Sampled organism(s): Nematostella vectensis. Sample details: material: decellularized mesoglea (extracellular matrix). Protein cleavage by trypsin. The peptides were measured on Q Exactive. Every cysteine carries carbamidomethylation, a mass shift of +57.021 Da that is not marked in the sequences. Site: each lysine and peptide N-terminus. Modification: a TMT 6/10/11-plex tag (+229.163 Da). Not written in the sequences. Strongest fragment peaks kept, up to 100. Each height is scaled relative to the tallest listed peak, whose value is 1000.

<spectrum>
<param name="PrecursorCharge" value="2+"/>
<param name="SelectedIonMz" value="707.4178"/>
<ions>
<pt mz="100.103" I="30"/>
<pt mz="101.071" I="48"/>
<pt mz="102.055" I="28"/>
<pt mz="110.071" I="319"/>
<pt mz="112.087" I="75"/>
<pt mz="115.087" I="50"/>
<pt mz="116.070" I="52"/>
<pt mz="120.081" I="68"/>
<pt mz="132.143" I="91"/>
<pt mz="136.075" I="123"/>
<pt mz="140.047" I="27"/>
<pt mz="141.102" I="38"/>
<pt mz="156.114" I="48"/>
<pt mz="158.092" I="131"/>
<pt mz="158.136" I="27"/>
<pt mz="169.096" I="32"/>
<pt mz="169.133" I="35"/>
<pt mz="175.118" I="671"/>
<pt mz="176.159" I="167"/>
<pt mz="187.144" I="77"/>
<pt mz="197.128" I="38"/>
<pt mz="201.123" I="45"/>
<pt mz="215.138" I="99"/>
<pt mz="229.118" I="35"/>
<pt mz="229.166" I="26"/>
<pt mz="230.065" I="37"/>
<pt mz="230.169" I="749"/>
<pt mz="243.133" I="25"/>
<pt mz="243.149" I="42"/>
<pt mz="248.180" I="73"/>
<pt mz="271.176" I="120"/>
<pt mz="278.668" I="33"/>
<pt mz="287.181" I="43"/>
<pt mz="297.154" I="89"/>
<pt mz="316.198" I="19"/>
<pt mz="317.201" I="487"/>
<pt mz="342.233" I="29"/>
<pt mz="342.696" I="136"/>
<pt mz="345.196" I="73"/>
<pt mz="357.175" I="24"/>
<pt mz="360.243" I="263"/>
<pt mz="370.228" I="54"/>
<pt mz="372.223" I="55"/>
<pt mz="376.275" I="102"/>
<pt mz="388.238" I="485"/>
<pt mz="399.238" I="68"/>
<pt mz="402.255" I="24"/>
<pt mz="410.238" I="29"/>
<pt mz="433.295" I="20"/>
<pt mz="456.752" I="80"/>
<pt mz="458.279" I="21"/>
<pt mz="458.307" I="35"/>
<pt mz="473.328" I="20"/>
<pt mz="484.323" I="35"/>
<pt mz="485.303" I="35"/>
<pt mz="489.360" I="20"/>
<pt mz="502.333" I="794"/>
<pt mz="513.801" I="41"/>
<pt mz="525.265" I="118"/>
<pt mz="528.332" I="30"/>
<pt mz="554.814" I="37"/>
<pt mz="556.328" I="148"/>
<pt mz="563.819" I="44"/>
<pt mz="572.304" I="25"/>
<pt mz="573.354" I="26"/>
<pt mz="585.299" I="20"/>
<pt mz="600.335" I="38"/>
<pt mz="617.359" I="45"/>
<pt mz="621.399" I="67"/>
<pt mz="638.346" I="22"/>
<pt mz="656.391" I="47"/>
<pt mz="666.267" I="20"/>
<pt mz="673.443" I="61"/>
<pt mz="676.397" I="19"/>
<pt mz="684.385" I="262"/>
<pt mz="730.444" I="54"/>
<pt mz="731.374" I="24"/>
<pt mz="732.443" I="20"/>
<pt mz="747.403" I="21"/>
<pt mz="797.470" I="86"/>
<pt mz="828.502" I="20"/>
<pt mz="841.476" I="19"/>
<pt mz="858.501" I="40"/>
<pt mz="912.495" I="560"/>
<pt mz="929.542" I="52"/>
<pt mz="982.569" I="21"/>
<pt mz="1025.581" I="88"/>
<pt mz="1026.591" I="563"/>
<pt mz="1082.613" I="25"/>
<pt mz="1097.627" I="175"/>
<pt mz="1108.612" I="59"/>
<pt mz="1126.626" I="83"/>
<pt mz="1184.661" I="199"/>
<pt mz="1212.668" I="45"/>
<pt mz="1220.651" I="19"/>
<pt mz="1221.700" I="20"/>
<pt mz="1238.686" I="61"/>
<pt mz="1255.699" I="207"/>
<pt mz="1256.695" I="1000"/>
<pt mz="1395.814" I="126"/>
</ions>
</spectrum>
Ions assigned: 175.12 [y1+], 502.33 [y4+], 617.36 [y5+], 730.44 [y6+], 858.50 [y7+], 929.54 [y8+], 1026.59 [y9+], 513.80 [y9++], 1097.63 [y10+], 317.20 [b1+], 388.24 [b2+], 556.33 [b4+], 684.39 [b5+], 797.47 [b6+], 912.50 [b7+], 1025.58 [b8+], 1126.63 [b9+], 158.09 [y1-NH3+], 271.18 [y2-NH3+], 372.22 [y3-NH3+], 484.32 [y4-H2O+], 485.30 [y4-NH3+], 600.34 [y5-NH3+], 841.48 [y7-NH3+], 370.23 [b2-H2O+], 1108.61 [b9-H2O+], 1221.70 [b10-H2O+], 360.24 [a2+], 528.33 [a4+], 656.39 [a5+], 141.10 [int(AP-CO)], 169.10 [int(AP)], 187.14 [int(LT-CO)], 197.13 [int(LT-H2O)], 201.12 [int(LD-CO)], 215.14 [int(LT)], 229.12 [int(LD)], 297.15 [int(PAQ)], 357.18 [int(QLD)], 410.24 [int(PAQL)], 525.27 [int(PAQLD)], 638.35 [int(PAQLDL)], 101.07 [Imm-Q], 112.09 [Imm-R-NH3], 230.17 [whole tag]
Peptide call: SAPAQLDLTLR
Assignment confidence: 99%
Chemical formula: C59[13C]4H109N16[15N]O19
Theoretical neutral mass: 1412.8190 Da
Protein's organism: Nematostella vectensis
Residues whose order the peaks leave open: none